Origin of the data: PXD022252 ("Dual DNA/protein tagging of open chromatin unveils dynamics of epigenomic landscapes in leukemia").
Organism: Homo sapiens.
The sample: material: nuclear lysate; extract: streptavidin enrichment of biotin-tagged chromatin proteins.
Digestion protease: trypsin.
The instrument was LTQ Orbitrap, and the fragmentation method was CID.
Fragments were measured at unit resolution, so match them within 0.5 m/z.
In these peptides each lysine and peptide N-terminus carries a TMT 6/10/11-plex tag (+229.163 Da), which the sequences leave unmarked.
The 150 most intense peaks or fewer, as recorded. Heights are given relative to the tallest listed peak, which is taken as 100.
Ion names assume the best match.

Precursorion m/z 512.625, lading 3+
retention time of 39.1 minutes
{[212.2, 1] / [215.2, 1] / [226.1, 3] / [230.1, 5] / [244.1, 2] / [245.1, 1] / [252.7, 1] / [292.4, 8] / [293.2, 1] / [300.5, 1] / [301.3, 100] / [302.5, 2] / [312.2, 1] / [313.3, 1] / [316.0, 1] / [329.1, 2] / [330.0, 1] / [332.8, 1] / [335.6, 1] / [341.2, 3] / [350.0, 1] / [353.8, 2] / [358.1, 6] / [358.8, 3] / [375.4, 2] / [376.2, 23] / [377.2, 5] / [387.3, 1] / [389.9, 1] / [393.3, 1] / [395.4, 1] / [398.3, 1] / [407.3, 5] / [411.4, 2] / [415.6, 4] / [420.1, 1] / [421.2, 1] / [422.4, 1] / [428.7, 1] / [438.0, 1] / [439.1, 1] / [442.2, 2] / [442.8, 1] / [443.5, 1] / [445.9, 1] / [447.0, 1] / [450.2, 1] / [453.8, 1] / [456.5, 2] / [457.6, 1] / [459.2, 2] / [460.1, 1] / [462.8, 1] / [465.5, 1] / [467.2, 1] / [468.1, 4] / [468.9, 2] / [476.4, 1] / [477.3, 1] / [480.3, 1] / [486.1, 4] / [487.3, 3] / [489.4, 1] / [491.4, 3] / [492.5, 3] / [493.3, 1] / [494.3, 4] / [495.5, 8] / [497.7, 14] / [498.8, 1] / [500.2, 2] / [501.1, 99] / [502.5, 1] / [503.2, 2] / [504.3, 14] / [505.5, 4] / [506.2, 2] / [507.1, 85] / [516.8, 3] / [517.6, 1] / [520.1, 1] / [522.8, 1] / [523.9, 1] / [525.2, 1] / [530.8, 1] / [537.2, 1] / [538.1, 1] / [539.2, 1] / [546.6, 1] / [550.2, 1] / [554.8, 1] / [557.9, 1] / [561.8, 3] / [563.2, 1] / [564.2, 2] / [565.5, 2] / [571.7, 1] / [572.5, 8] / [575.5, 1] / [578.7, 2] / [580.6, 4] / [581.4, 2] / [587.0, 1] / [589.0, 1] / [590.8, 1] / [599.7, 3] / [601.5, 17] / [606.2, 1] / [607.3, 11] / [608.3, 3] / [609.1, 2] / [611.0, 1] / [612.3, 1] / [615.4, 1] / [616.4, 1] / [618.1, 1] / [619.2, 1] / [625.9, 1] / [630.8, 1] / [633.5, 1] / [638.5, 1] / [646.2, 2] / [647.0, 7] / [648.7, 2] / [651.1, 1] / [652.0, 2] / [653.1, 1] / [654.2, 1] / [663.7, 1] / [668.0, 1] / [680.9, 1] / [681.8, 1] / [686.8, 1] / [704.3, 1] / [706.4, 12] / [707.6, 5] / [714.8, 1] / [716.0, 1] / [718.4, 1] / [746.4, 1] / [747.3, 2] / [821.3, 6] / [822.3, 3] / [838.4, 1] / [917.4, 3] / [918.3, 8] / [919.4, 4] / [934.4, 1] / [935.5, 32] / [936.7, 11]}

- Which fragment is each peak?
  y3^2+ = 301.3 | b6 = 935.5 | y1 = 376.2 | y3 = 601.5 | y2 = 504.3 | b4 = 706.4 | b3 = 607.3 | b6 M+1 = 936.7 | b5 = 821.3 | b4 M+1 = 707.6 | y5^2+ = 415.6 | b6-H2O = 917.4 | b3 M+1 = 608.3 | b5 M+1 = 822.3 | b7^2+ = 516.8 | b4^2+ = 353.8

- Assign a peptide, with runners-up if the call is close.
  FMVVDNPQK
Match confidence: 99%